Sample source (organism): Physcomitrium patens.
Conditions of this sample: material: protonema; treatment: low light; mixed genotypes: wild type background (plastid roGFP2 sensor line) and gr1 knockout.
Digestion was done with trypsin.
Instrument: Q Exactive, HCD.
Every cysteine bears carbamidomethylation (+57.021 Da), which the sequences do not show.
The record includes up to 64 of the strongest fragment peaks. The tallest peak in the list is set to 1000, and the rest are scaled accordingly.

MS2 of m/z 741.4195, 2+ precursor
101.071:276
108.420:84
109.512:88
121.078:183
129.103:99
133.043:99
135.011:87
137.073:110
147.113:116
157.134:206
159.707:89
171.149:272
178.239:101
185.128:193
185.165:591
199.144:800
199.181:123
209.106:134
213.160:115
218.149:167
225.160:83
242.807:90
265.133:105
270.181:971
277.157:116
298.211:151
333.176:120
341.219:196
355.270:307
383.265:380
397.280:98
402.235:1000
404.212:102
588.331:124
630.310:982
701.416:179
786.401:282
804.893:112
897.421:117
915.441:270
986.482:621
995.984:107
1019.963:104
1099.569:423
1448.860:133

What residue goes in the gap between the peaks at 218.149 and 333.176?
The spacing of 115.027 matches aspartate (D), whose residue mass is 115.027.

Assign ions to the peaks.
129.103 y1-H2O; 147.113 y1; 157.134 internal AI-CO; 171.149 a2; 185.128 internal AI; 199.144 b2; 218.149 y2; 270.181 b3; 298.211 internal AII; 333.176 y3; 355.270 a4; 383.265 b4; 397.280 internal VAII; 404.212 y4; 630.310 y6; 786.401 y8; 897.421 y9-H2O; 915.441 y9; 986.482 y10; 1099.569 y11

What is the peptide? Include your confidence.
{"VVAIIAEGVPEADAK": "90%"}

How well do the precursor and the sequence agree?
The expected m/z is 741.4141, making the error +7.2 ppm.

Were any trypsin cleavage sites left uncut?
There are none.